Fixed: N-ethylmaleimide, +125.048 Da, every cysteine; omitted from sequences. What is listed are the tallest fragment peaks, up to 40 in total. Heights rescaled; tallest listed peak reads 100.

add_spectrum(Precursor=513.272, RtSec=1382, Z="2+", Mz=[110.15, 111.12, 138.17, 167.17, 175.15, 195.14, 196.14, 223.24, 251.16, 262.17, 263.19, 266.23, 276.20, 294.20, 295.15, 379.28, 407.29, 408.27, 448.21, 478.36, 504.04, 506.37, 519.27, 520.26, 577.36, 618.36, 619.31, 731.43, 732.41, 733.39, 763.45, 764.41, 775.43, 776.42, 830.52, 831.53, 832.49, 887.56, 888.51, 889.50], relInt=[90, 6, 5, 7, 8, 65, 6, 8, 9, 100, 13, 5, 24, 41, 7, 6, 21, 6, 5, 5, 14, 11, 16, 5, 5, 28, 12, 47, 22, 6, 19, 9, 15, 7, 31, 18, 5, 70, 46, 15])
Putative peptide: HGVIVAADSR picked at isotope +1
Confidence in the match: 0.50
Other candidates: nothing close
Observed mass: 1024.529 Da (M+1 peak)
Interpreted peaks:
y1 +R: 175.15
y2 +S: 262.17
y4 +AD: 448.21
y5 +A: 519.27
y6 +V: 618.36
y7 +I: 731.43
y8 +V: 830.52
y9 +G: 887.56
b2 +HG: 195.14
b3 +V: 294.20
b4 +I: 407.29
b5 +V: 506.37
b6 +A: 577.36
b8 +AD: 763.45
y5-H2O^2: 251.16
b3-H2O: 276.20
a2: 167.17
a3: 266.23
a4: 379.28
a5: 478.36
precursor-H2O^2: 504.04
b4 iso1: 408.27
y5 iso1: 520.26
y6 iso1: 619.31
y7 iso1: 732.41
b8 iso1: 764.41
y8 iso1: 831.53
y9 iso1: 888.51

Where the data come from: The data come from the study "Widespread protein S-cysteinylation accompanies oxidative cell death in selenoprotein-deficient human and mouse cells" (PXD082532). Organisms in this study: Homo sapiens and Mus musculus. Recorded for this sample: extract: in-gel tryptic digest. Protein digestion was performed with trypsin. Run on Orbitrap Fusion Lumos, fragmented with HCD. Fragments were measured at unit resolution, so match them within 0.5 m/z.